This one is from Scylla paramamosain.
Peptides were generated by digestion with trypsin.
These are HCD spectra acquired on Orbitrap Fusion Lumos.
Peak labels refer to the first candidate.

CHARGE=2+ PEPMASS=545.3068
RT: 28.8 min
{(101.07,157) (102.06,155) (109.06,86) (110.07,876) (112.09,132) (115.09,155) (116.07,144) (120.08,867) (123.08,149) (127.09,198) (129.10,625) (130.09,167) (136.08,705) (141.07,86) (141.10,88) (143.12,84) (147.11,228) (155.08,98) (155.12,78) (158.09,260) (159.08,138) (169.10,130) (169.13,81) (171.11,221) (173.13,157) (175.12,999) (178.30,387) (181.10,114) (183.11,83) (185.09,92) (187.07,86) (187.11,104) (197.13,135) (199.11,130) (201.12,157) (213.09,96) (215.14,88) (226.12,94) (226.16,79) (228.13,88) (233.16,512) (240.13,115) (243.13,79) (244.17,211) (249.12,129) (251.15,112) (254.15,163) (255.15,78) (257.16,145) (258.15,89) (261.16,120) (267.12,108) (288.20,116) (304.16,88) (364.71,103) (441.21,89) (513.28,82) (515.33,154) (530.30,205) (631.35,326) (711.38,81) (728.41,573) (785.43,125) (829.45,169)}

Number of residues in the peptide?
9 amino acid residues.

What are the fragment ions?
  175.12 y1
  288.20 y2
  530.30 y4
  631.35 y5
  728.41 y6
  364.71 y6++
  829.45 y7
  261.16 b2
  158.09 y1-NH3
  513.28 y4-NH3
  711.38 y6-NH3
  233.16 a2
  441.21 PTNQ internal
  101.07 imm(Q)
  112.09 imm(R-NH3)
  120.08 imm(F)

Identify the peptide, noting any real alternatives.
1. IFTPTNQIR (confidence 99%)

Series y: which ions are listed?
y1, y2, y4, y5, y6 and y7.

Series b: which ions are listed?
b2.

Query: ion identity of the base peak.
m/z 175.12 is y1: the last residue (R), charge 1+.